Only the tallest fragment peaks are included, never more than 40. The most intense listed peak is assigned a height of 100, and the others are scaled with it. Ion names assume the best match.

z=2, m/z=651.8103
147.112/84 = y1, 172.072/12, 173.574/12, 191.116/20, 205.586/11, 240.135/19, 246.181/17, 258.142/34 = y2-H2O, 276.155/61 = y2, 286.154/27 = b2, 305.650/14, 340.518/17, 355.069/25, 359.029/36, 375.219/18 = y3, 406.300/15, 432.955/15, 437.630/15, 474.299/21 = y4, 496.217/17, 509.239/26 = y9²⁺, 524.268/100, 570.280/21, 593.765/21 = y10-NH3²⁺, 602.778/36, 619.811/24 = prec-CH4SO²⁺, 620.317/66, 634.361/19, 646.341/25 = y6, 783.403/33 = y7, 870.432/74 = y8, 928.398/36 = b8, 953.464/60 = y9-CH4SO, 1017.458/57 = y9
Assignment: VWM(ox)SHGDVVEK, probability 99%
Modifications: oxidation on M3
Monoisotopic mass: 1301.6074 Da
Precursor mass error: -1.1 ppm
Intensity explained: 55%
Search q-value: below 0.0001
Protein's organism: Bdellovibrio bacteriovorus
Precursor neutral mass: 1301.606 Da

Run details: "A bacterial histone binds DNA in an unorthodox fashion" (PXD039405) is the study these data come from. Recorded for this sample: organism: Bdellovibrio bacteriovorus; material: cells; extract: whole cell extract; method: Q Exactive, HCD, 120 min gradient. Digestion protease: trypsin. Precursors were fragmented using HCD.